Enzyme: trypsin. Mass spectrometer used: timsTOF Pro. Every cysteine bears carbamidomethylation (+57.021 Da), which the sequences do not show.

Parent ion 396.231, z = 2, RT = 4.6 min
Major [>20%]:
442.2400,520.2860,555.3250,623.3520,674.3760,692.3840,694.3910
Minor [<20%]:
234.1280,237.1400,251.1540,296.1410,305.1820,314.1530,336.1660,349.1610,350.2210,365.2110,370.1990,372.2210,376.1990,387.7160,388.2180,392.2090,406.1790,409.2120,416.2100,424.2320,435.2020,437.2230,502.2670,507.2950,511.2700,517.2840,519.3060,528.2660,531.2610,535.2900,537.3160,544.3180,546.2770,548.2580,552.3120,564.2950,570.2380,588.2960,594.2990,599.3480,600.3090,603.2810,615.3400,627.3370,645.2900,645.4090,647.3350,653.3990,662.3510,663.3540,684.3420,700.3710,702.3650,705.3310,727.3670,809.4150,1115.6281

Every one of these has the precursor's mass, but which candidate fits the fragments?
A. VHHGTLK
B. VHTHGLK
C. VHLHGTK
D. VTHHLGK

Choose C, VHLHGTK. The b and y ions that match come to 2 for A, 2 for B, 5 for C and 1 for D.

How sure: 98%
Fragment ions:
m/z 555.33: y5
m/z 692.38: y6
m/z 442.24: y4
m/z 674.38: y6-H2O
m/z 305.18: y3
m/z 537.32: y5-H2O
m/z 350.22: b3
m/z 424.23: y4-H2O
m/z 627.34: b6-H2O
m/z 387.72: parent-NH3++